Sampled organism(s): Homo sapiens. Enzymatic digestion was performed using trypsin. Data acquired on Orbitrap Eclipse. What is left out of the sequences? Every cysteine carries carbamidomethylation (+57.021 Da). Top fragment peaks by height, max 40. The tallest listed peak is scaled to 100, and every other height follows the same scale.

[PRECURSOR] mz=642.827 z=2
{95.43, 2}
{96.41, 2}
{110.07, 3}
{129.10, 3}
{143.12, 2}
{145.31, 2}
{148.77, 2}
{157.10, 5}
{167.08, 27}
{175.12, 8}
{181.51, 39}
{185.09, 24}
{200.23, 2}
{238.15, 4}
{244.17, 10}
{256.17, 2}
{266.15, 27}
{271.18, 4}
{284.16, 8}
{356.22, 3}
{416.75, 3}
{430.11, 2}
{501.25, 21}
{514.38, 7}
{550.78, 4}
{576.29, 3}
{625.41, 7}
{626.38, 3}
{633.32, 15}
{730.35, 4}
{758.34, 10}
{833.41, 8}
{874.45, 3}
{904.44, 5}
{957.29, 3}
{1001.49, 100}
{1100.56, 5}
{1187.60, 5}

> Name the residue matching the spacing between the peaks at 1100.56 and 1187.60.
Peak-to-peak difference 87.04; matches serine (S), residue mass 87.03.

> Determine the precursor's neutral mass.
The expression (m/z − 1.00728) × 2 evaluates to 1283.639 Da.

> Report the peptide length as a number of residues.
A total of 12 residues.

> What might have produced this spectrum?
PSVPAAEPEYPK
Posterior probability: 0.99
Competing matches: nothing close

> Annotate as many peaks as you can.
129.10 (y1-H2O+) | 157.10 (a2+) | 167.08 (b2-H2O+) | 185.09 (b2+) | 244.17 (y2+) | 256.17 (a3+) | 266.15 (b3-H2O+) | 284.16 (b3+) | 501.25 (y9++) | 550.78 (y10++) | 633.32 (y5+) | 833.41 (y7+) | 904.44 (y8+) | 1001.49 (y9+) | 1100.56 (y10+) | 1187.60 (y11+)

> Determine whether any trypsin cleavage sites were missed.
No, none.

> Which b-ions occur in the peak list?
b2 and b3.

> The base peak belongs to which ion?
That's y9+ at m/z 1001.49, in other words the last 9 residues (PAAEPEYPK), charge 1+.

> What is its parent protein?
Adenylate kinase 2, mitochondrial (AK2, P54819), residues 3 to 14.